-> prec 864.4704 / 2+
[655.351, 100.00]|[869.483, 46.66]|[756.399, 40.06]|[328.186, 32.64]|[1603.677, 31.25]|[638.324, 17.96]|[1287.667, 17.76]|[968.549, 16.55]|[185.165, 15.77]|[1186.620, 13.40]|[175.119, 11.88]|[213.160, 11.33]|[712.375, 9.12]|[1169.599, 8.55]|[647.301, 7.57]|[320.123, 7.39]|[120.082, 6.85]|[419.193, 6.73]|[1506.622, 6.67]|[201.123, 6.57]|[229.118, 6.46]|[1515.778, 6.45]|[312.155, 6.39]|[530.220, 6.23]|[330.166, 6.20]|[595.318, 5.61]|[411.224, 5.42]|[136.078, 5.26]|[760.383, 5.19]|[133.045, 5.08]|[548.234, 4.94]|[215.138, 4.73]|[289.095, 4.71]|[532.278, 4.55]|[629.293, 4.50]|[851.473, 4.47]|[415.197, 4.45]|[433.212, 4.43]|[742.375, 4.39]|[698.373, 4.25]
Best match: LVDLTW(diox)VLTPPTNAR, probability 90%
Elemental formula: C78H126N20O24; Calculated monoisotopic mass: 1726.9254 Da; Precursor mass error: +0.5 ppm; Share of listed intensity explained: 79%; Backbone bonds with an ion: 9 of 14; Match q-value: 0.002; From protein: RNA-binding protein RO60 (LOC118262329, A0A9R0CU51); Residues: 378-392; Species: Spodoptera frugiperda; Neutral mass: 1726.926 Da; Stretches of unproven order: L1-V2, P10-A14
Peak annotations:
y_1: 175.119
a_2: 185.165
int. DL-CO: 201.123
b_2: 213.160
int. LT: 215.138
int. DL: 229.118
int. DLT-H2O: 312.155
int. TW(diox): 320.123
b_3: 328.186
int. DLT: 330.166
int. TW(diox)V: 419.193
int. LTW(diox)V: 532.278
int. DLTW(diox): 548.234
y_6-NH3: 638.324
y_6: 655.351
b_6-H2O: 742.375
y_7: 756.399
b_6: 760.383
y_8-H2O: 851.473
y_8: 869.483
y_9: 968.549
y_10-NH3: 1169.599
y_10: 1186.620
y_11: 1287.667
y_13: 1515.778

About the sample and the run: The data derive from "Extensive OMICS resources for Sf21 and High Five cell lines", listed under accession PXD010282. Organisms in this study: Spodoptera frugiperda and Trichoplusia ni. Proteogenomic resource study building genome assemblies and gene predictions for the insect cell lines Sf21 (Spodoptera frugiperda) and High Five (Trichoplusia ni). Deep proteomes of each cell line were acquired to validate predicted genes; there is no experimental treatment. Sample details: strain: Sf21; material: cells; extract: tryptic peptides, high pH reversed-phase prefractionated; method: MaxQuant Andromeda peak list, HCD FTMS. The digestion used trypsin. Processing: isotope clusters collapsed and converted to charge 1; other peaks left as measured.